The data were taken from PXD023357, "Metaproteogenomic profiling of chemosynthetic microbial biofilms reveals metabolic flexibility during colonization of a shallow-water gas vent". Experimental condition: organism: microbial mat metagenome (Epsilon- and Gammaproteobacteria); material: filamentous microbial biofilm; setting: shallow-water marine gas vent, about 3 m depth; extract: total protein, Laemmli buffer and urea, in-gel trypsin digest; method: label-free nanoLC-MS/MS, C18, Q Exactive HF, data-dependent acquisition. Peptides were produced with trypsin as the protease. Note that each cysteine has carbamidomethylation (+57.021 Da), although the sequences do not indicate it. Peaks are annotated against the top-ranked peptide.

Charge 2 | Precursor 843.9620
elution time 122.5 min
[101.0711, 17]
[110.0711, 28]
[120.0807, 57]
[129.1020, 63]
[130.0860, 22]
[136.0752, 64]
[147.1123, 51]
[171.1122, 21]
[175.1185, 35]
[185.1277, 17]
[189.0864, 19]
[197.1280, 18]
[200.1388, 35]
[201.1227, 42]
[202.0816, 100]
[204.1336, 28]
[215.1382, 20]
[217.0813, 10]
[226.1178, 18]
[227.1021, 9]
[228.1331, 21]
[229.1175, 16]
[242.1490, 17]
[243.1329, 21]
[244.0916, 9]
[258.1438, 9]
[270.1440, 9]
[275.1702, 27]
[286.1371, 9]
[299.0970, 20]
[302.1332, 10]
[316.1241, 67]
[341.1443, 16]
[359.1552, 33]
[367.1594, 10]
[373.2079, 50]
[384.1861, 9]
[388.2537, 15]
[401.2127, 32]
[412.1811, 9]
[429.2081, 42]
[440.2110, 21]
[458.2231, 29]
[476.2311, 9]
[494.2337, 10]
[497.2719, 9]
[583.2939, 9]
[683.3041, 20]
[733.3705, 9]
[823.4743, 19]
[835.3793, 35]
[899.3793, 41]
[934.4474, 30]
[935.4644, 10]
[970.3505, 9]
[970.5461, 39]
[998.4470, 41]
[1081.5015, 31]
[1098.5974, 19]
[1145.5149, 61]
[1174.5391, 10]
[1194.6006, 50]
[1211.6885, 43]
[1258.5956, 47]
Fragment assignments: 101.0711 imm. Q | 110.0711 imm. H | 120.0807 imm. F | 129.1020 y_1-H2O | 130.0860 y_1-NH3 | 147.1123 y_1 | 189.0864 b_2 | 204.1336 y_2 | 242.1490 internal LAG | 258.1438 y_3-NH3 | 275.1702 y_3 | 359.1552 b_4-H2O | 388.2537 y_4 | 458.2231 b_5-H2O | 476.2311 b_5 | 823.4743 y_8 | 970.5461 y_9 | 1098.5974 y_10 | 1211.6885 y_11
Leading candidate: TSSTVIQFGHQILAGK
Assignment confidence: 99%
Modified residues: none
Molecular formula: C75H123N21O23
Share of listed intensity explained: 32%
Bond coverage: 9 of 15
Neutral mass: 1685.909 Da
Order not shown by the fragments: T1-S2, S3-V5, G9-I12